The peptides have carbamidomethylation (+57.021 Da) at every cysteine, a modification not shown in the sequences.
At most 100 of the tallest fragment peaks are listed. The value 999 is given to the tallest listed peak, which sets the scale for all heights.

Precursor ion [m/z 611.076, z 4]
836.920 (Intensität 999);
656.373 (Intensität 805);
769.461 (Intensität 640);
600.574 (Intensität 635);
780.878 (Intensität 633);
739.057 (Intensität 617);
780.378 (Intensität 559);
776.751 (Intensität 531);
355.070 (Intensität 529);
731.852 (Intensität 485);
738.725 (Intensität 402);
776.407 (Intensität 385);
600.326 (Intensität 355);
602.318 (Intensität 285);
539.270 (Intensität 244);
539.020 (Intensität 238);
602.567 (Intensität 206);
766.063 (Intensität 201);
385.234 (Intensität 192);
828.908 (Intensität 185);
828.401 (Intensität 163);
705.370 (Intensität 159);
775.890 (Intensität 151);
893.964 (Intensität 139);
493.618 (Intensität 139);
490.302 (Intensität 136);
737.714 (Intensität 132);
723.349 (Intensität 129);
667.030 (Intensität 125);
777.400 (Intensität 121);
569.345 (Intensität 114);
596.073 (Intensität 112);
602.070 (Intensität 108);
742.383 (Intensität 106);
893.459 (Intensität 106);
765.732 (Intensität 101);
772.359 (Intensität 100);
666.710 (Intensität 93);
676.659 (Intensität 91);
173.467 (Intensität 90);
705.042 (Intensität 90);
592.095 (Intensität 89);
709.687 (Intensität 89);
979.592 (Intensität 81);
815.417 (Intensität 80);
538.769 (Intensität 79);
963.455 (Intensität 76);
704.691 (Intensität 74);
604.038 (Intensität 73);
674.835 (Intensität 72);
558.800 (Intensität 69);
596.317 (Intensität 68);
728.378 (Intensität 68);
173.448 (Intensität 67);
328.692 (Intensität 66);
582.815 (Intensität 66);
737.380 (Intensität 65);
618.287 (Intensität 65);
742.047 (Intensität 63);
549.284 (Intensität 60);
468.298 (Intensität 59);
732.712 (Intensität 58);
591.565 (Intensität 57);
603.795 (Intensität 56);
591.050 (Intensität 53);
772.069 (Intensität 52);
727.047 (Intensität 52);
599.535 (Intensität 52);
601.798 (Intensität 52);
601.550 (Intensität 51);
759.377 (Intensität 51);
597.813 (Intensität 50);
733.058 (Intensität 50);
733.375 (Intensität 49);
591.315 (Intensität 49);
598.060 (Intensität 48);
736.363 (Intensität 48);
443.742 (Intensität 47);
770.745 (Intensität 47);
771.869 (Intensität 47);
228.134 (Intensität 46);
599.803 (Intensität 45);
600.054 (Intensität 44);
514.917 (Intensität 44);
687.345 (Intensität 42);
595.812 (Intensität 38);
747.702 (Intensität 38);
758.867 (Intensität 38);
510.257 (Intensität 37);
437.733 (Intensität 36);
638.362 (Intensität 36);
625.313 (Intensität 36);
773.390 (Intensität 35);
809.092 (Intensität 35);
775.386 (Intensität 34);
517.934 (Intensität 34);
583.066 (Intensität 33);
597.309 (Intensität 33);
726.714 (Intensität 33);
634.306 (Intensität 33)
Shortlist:
- [Carbamyl]-ALTDYRAELRDDPIISTHLAK (60%)
Measured neutral mass: 2440.275 Da
Ion assignments:
836.920 b14(2+)
656.373 y6
769.461 y7
780.878 b13(2+) 13C
739.057 y19(3+) 13C
780.378 b13(2+)
731.852 b12(2+)
738.725 y19(3+)
776.407 y20(3+)
766.063 b20(3+) 13C
385.234 y7(2+)
828.908 b14-17(2+) 13C
828.401 b14-17(2+)
705.370 y18(3+) 13C
893.964 b15(2+) 13C
493.618 y13(3+)
490.302 y9(2+)
723.349 b12-17(2+)
569.345 y5
742.383 b19(3+) 13C
893.459 b15(2+)
765.732 b20(3+)
705.042 y18(3+)
979.592 y9
538.769 b9(2+)
963.455 b8
596.317 y11-18(2+)
328.692 y6(2+)
742.047 b19(3+)
468.298 y4
771.869 b13-17(2+)
228.134 b2
638.362 y6-18

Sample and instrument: The sample was prepared from Mus musculus. Sample conditions: run type: fraction series; strain: C57BL/6; material: cerebellum; extract: synaptosome fraction; treatment: DSSO cross-linking; fraction: SCX fraction 18. Digestion: trypsin. Instrument: LTQ Orbitrap Elite, CID.